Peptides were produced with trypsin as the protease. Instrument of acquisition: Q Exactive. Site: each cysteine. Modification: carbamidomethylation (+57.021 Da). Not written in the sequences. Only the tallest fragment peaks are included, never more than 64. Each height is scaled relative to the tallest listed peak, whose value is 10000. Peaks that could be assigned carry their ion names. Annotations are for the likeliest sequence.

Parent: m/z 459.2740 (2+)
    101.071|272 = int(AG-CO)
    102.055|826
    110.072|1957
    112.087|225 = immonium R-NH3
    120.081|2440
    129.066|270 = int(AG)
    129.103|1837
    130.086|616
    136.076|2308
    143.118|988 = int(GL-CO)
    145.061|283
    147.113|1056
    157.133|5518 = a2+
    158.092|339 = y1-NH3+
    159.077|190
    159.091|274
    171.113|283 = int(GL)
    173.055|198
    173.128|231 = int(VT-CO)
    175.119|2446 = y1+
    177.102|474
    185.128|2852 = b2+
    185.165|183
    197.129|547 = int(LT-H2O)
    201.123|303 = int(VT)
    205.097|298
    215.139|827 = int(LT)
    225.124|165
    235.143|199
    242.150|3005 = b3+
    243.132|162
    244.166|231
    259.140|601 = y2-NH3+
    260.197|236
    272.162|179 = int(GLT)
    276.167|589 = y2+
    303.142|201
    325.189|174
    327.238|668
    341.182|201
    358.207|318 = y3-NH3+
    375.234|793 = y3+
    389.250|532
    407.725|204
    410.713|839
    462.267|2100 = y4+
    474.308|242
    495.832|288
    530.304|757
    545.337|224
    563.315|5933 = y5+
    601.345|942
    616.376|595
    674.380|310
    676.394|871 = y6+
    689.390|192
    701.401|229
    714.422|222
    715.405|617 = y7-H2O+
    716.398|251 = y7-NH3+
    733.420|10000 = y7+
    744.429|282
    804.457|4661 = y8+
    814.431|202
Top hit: LAGLTSVTR, probability 0.99
Chemical formula: C39H72N12O13; Explained intensity: 68%; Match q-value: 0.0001; Stretches of unproven order: none